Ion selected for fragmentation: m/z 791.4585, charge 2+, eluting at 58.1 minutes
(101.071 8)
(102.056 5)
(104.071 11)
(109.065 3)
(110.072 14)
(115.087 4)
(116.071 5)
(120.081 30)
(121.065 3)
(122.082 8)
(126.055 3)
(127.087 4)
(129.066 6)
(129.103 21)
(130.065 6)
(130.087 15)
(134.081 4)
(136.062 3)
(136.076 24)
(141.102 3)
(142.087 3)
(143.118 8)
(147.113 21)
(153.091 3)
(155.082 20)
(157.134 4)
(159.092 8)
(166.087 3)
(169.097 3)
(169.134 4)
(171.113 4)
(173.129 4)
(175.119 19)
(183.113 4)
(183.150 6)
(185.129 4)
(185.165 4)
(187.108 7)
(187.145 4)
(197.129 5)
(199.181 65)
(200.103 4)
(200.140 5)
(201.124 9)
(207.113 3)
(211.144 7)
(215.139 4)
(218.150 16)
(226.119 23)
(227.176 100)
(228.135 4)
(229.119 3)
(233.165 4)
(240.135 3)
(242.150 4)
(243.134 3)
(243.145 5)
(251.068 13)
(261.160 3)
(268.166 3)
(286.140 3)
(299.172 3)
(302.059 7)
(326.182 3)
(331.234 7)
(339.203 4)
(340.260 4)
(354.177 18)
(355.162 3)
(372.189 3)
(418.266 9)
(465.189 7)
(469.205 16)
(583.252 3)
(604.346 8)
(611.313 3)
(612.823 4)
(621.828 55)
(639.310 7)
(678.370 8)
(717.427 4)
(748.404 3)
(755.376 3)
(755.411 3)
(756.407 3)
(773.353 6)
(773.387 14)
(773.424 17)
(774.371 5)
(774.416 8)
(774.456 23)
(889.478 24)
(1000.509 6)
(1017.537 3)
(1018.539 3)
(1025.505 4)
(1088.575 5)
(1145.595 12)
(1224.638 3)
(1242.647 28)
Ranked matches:
#1 ILLPGAQDGLWSLAK - 99%
Modified residues: none | Precursor error: +6.2 ppm | Explained intensity: 64% | Backbone bonds with an ion: 13 of 14 | Source protein: Serpin-Z4 (PAZ1, P06293) | Taxon: Hordeum vulgare
Peaks accounted for: 101.071 [imm Q], 127.087 [int(PG-CO)], 129.066 [int(GA)], 129.103 [y1-H2O], 130.087 [y1-NH3], 143.118 [int(GL-CO)], 147.113 [y1], 155.082 [int(PG)], 157.134 [int(LA-CO)], 159.092 [imm W], 171.113 [int(GL)], 183.150 [int(LP-CO)], 185.129 [int(LA)], 199.181 [a2], 200.103 [int(AQ)], 200.140 [y2-H2O], 201.124 [y2-NH3], 211.144 [int(LP)], 218.150 [y2], 226.119 [int(PGA)], 227.176 [b2], 268.166 [int(LPG)], 286.140 [int(DGL)], 331.234 [y3], 339.203 [int(LPGA)], 340.260 [b3], 354.177 [int(PGAQ)], 418.266 [y4], 469.205 [int(PGAQD)], 604.346 [y5], 612.823 [y12-H2O 2+], 621.828 [y12 2+], 678.370 [y13 2+], 717.427 [y6], 774.456 [y7], 889.478 [y8], 1000.509 [y9-NH3], 1017.537 [y9], 1018.539 [y9 isotope], 1088.575 [y10], 1145.595 [y11], 1224.638 [y12-H2O], 1242.647 [y12]

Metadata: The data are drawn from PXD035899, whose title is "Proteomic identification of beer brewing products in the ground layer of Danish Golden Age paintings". Recorded for this sample: material: painting ground layer (canvas). Proteins were digested with trypsin. Peptides were fragmented with HCD and the spectra were recorded on Q Exactive HF.